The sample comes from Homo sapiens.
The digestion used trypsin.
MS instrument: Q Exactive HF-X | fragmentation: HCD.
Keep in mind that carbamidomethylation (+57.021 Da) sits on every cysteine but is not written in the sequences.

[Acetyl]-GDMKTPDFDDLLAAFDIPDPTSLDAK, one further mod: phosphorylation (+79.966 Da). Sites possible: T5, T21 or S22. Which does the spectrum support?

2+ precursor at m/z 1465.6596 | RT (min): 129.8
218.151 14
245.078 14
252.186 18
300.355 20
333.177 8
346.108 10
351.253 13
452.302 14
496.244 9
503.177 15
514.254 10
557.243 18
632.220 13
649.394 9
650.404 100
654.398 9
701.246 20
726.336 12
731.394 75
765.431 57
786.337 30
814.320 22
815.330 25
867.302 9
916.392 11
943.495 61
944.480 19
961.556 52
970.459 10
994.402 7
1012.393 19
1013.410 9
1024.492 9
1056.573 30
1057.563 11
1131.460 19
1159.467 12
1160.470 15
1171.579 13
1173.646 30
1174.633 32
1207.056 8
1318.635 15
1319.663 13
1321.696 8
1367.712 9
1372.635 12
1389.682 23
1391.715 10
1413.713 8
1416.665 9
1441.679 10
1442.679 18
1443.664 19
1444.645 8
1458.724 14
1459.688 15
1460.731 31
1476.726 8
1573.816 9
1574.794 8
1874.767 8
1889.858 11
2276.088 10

The modification is assigned to T5: [Acetyl]-GDMKT[Phospho]PDFDDLLAAFDIPDPTSLDAK. The ion evidence from y7 at 731.394, y10 at 1056.573 and y14 at 1460.731 matches a modified T5 and not a modification on T21. ion(s): y7 at 731.394, y10 at 1056.573 and y14 at 1460.731 | fits: T5 | does not fit: S22.

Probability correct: 99%
Labelled peaks: y2 at 218.151, y3 at 333.177, y7 at 731.394, y10 at 1056.573, y11 at 1171.579, y12 at 1318.635, y13 at 1389.682, y14 at 1460.731, y15 at 1573.816, y21 at 2276.088, b3 at 346.108, b7 at 867.302, b16 at 1874.767, b5-H3PO4 at 557.243, b8-H3PO4 at 916.392, b12-H3PO4 at 1372.635, b13-H3PO4 at 1443.664, b17-H3PO4 at 1889.858, parent-H3PO4++ at 1416.665, internal-PTSLD at 514.254